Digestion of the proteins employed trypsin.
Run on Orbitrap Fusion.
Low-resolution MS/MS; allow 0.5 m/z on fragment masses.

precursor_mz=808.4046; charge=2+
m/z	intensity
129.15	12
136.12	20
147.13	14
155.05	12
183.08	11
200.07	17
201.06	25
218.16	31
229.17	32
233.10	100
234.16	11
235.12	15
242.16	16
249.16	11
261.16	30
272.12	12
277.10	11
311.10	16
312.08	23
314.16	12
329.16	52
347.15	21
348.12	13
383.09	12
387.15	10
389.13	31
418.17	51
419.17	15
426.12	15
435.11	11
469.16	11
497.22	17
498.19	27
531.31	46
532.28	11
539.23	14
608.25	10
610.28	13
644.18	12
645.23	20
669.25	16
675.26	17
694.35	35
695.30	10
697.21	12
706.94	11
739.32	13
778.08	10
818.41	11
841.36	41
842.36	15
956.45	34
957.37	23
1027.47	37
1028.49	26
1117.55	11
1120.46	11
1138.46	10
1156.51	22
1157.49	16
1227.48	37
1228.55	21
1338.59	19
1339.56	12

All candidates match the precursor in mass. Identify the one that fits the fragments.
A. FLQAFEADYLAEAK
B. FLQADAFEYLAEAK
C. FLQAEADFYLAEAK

C
Number of matched b and y ions: 10 for A, 10 for B and 13 for C.

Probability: 99%
Fragment annotation:
- 129.15: y1-H2O
- 136.12: imm Y
- 147.13: y1
- 200.07: y2-H2O
- 201.06: y2-NH3
- 218.16: y2
- 233.10: a2
- 261.16: b2
- 329.16: y3-H2O
- 347.15: y3
- 389.13: b3
- 418.17: y4
- 419.17: y4 M+1
- 531.31: y5
- 532.28: y5 M+1
- 694.35: y6
- 695.30: y6 M+1
- 841.36: y7
- 842.36: y7 M+1
- 956.45: y8
- 957.37: y8 M+1
- 1027.47: y9
- 1028.49: y9 M+1
- 1138.46: y10-H2O
- 1156.51: y10
- 1157.49: y10 M+1
- 1227.48: y11
- 1228.55: y11 M+1
- 1338.59: y12-NH3
- 1339.56: y12-NH3 M+1